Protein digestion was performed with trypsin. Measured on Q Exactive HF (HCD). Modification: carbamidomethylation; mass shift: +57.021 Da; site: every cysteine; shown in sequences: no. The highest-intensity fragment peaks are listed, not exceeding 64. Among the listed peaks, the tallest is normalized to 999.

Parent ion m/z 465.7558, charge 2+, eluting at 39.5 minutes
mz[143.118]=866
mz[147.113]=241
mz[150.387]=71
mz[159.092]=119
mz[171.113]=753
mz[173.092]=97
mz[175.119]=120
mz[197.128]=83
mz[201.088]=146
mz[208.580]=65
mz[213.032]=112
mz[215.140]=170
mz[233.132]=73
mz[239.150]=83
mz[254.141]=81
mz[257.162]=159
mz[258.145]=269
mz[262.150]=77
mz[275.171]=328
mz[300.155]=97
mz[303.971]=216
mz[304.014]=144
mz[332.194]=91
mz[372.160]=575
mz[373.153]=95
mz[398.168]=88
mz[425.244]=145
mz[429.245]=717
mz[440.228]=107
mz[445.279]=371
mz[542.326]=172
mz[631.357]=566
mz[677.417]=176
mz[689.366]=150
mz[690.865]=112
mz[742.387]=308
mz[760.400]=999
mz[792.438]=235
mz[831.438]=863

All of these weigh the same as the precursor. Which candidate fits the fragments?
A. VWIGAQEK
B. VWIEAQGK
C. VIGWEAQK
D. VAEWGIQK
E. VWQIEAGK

The answer is D. Tally of matched b and y ions: 2 for A, 3 for B, 3 for C, 8 for D and 3 for E.

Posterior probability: 99%
Assignments: 147.11 y1; 275.17 y2; 445.28 y4; 631.36 y5; 760.40 y6; 831.44 y7; 171.11 b2; 300.16 b3; 257.16 y2-H2O; 258.15 y2-NH3; 742.39 y6-H2O; 143.12 a2; 173.09 internal AE-CO; 201.09 internal AE; 373.15 internal EWG; 159.09 immonium W